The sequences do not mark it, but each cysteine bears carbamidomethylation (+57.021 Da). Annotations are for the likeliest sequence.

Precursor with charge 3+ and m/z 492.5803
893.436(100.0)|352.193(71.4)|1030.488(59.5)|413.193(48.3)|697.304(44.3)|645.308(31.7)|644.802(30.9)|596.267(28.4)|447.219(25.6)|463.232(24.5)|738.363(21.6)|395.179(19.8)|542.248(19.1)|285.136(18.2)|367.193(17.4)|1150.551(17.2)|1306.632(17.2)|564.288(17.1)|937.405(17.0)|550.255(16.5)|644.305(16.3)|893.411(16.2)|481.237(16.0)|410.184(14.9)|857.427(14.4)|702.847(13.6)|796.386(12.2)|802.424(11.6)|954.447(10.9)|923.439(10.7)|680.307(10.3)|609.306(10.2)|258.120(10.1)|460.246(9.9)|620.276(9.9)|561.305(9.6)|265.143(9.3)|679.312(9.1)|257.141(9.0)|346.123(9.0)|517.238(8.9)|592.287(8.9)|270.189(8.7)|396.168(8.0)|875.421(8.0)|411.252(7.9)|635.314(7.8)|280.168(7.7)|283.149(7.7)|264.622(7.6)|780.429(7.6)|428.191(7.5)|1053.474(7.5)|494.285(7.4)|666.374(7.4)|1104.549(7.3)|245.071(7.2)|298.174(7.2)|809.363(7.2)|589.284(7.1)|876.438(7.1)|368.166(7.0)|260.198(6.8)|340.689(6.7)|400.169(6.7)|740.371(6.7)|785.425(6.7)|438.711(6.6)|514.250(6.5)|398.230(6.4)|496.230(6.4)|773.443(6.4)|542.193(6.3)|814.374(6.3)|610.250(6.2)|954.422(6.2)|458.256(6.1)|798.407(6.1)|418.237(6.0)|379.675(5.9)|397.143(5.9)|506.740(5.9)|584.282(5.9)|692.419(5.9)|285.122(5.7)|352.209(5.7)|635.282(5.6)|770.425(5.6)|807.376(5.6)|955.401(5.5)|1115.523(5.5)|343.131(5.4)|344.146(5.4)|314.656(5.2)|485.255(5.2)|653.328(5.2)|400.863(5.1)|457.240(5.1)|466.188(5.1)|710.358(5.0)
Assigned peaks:
- y3 +PVH, 352.193
- y4 +E, 481.237
- y5 +D, 596.267
- y6 +T, 697.304
- y7 +V, 796.386
- y8 +P, 893.436
- y8²⁺, 447.219
- y9 +H, 1030.488
- y10²⁺ +F, 589.284
- y12²⁺ +VQ, 702.847
- y4-H2O, 463.232
- y6-H2O, 679.312
- y8-H2O, 875.421
- y9-H2O²⁺, 506.740
- y11-H2O²⁺, 644.305
- y11-NH3²⁺, 644.802
- b5-H2O²⁺, 283.149
- prec²⁺, 738.363
- int PVT, 298.174
- int TDE, 346.123
- int QFH, 413.193
- y11-NH3²⁺ iso1, 645.308
Peptide call: AVQFHPVTDEPVH (confidence 99%)
Modified residues: none
Monoisotopic mass: 1474.7205 Da
Intensity explained: 47%
Bond coverage: 9 of 12
Specificity: one end was not made by the enzyme
Order taken from the database: V2-Q3, P11-H13

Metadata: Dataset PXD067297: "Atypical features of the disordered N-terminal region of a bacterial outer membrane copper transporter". Sampled organism(s): Caulobacter vibrioides NA1000. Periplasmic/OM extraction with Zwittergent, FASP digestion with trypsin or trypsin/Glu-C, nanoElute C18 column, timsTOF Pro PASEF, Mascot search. Recorded for this sample: strain: NA1000; medium: PYE. Proteins were proteolysed with trypsin. Spectra from timsTOF Pro.